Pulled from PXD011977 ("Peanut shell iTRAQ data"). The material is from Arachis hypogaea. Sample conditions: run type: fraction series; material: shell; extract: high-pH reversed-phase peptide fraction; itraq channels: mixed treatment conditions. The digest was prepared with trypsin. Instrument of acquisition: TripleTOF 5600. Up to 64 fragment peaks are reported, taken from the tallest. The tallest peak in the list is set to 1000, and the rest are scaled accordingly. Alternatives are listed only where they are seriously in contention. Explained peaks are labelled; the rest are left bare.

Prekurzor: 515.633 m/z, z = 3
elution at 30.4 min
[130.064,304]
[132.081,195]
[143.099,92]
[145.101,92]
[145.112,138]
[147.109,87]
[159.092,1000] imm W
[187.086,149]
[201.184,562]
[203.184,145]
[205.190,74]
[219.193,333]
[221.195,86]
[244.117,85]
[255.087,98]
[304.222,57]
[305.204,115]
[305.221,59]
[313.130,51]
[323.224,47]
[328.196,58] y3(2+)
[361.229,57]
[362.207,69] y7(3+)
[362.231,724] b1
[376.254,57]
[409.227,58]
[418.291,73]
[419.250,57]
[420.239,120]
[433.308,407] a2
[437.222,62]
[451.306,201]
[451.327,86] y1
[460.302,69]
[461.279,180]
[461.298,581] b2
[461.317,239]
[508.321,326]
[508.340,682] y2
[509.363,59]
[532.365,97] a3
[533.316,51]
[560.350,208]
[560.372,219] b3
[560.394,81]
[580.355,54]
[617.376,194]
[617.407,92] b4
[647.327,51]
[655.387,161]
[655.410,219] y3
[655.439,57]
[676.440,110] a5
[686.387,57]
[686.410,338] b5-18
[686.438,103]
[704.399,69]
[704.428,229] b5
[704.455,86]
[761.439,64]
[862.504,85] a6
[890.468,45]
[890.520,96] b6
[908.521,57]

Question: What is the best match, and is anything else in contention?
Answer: [iTRAQ8plex]-GVVGSWFGK[iTRAQ8plex]
Estimated confidence: very high, 99%